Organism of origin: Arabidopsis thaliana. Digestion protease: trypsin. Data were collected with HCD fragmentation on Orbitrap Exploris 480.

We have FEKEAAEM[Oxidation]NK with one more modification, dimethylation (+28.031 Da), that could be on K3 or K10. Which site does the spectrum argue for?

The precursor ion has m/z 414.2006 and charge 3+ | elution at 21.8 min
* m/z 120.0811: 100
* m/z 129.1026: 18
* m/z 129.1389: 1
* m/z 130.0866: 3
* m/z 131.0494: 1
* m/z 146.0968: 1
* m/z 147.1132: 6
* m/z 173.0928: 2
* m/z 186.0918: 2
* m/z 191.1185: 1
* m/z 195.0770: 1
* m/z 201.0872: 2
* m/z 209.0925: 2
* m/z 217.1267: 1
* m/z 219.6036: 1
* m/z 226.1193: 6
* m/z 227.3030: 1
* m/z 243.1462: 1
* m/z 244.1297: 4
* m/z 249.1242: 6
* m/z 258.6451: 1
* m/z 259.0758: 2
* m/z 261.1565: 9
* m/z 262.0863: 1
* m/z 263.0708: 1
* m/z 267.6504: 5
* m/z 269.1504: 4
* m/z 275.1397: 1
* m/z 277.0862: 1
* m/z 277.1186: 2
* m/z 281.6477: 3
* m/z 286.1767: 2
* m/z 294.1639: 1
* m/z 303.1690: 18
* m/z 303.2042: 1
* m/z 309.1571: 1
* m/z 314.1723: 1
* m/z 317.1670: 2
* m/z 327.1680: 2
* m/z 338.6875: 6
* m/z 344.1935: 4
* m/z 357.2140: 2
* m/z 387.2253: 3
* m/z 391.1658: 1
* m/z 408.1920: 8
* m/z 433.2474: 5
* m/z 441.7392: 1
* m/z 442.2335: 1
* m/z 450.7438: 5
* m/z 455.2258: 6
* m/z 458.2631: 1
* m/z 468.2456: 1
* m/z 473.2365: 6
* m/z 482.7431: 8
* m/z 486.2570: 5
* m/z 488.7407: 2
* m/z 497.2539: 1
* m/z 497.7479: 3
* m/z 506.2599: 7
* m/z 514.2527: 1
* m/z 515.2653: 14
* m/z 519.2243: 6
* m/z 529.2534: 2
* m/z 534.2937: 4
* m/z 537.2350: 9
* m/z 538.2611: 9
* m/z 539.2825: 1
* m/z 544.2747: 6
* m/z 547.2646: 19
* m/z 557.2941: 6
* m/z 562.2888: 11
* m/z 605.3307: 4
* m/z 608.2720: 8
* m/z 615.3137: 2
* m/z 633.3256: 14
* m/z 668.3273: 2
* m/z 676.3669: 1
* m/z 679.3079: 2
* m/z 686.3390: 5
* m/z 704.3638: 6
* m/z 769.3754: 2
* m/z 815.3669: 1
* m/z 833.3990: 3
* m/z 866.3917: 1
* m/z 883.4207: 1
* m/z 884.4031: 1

The site that agrees with y(4) at 537.2350, b(4) at 562.2888 and b(5) at 633.3256 is K3 and not K10. K3 is the site: FEK[Dimethyl]EAAEM[Oxidation]NK.

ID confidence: 0.90
Ion assignments: 120.0811 (F immonium), 129.1026 (y(1)-H2O), 130.0866 (y(1)-NH3), 147.1132 (y(1)), 173.0928 (int. EA-CO), 201.0872 (int. EA), 217.1267 (b(3)^2), 243.1462 (y(2)-H2O), 244.1297 (y(2)-NH3), 249.1242 (a(2)), 259.0758 (int. EM[Oxidation]-H2O), 261.1565 (y(2)), 262.0863 (int. M[Oxidation]N), 277.0862 (int. EM[Oxidation]), 277.1186 (b(2)), 281.6477 (b(4)^2), 286.1767 (int. EK[Dimethyl]), 317.1670 (b(5)^2), 344.1935 (y(3)-CH4SO), 357.2140 (int. K[Dimethyl]EA), 391.1658 (y(3)-NH3), 408.1920 (y(3)), 433.2474 (b(3)), 450.7438 (y(8)-CH4SO^2), 473.2365 (y(4)-CH4SO), 482.7431 (y(8)^2), 486.2570 (int. EK[Dimethyl]EA), 515.2653 (y(9)-CH4SO^2), 519.2243 (y(4)-H2O), 534.2937 (a(4)), 537.2350 (y(4)), 538.2611 (y(9)-H2O^2), 544.2747 (b(4)-H2O), 547.2646 (y(9)^2), 562.2888 (b(4)), 605.3307 (a(5)), 608.2720 (y(5)), 615.3137 (b(5)-H2O), 633.3256 (b(5)), 676.3669 (a(6)), 679.3079 (y(6)), 704.3638 (b(6)), 833.3990 (b(7))